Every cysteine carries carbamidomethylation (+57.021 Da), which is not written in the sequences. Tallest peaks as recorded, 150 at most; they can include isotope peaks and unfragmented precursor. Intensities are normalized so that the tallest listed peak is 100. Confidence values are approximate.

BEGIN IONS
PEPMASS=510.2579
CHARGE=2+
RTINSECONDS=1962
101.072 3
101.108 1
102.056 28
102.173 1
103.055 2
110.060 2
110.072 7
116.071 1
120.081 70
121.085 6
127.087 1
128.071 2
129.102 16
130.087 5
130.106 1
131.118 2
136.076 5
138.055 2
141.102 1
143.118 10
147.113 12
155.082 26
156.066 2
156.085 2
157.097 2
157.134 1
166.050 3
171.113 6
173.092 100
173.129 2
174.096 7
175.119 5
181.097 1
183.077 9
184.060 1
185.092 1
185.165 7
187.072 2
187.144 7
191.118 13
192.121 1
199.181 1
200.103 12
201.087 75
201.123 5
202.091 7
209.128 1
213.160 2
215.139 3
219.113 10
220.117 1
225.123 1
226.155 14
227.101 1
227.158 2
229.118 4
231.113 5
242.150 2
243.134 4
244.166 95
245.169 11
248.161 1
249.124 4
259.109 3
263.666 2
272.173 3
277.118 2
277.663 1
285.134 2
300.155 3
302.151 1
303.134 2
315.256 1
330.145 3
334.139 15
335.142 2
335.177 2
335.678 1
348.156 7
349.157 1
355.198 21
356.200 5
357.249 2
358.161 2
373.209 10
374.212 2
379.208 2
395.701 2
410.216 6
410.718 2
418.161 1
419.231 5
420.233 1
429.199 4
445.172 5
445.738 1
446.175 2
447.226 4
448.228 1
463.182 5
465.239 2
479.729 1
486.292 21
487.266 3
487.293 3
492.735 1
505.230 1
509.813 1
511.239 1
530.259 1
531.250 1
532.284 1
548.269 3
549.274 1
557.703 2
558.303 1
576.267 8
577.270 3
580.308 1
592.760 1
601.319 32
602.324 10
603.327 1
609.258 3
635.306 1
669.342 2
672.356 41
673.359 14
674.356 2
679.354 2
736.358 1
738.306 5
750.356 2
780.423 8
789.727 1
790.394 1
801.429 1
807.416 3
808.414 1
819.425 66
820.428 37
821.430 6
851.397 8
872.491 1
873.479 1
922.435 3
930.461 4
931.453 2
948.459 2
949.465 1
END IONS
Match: AQ[+0.9840]FADIEPK
How sure: 0.99
Other possibilities: -
Chemical formula: C46H70N10O16 | Calculated monoisotopic mass: 1018.4971 Da | Intensity explained: 78% | Bonds covered: 8 of 8 | Organism: Homo sapiens | Residues the ladder does not order: none
Peak labels: 101.108 (imm. K), 102.056 (imm. E), 120.081 (imm. F), 121.085 (imm. F isotope), 129.102 (y1-H2O), 130.087 (y1-NH3), 130.106 (y1-H2O isotope), 147.113 (y1), 173.092 (a2), 174.096 (a2 isotope), 183.077 (b2-H2O), 184.060 (b2-NH3), 187.072 (internal AD), 191.118 (internal FA-CO), 192.121 (internal FA-CO isotope), 201.087 (b2), 201.123 (internal DI-CO), 202.091 (b2 isotope), 215.139 (internal IE-CO), 219.113 (internal FA), 220.117 (internal FA isotope), 225.123 (internal IE-H2O), 226.155 (y2-H2O), 227.101 (internal EP), 227.158 (y2-H2O isotope), 229.118 (internal DI), 243.134 (internal IE), 244.166 (y2), 245.169 (y2 isotope), 249.124 (internal Q[+0.9840]F-CO), 277.118 (internal Q[+0.9840]F), 300.155 (internal ADI), 330.145 (b3-H2O), 334.139 (internal FAD), 335.142 (internal FAD isotope), 348.156 (b3), 349.157 (b3 isotope), 355.198 (y3-H2O), 356.200 (y3-H2O isotope), 358.161 (internal DIE), 373.209 (y3), 374.212 (y3 isotope), 410.216 (y7++), 410.718 (y7++ isotope), 429.199 (internal ADIE), 447.226 (internal FADI), 448.228 (internal FADI isotope), 463.182 (internal Q[+0.9840]FAD), 486.292 (y4), 487.293 (y4 isotope), 601.319 (y5), 602.324 (y5 isotope), 603.327 (y5 2nd isotope), 672.356 (y6), 673.359 (y6 isotope), 674.356 (y6 2nd isotope), 819.425 (y7), 820.428 (y7 isotope), 821.430 (y7 2nd isotope), 930.461 (y8-H2O), 948.459 (y8), 949.465 (y8 isotope)

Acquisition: organism=Homo sapiens. Sample conditions: strain: HEK293T; medium: DMEM with 10% fetal calf serum and 2 mM glutamine; method: Q Exactive, HCD, label-free. Protein digestion was performed with trypsin. Method used for fragmentation: HCD.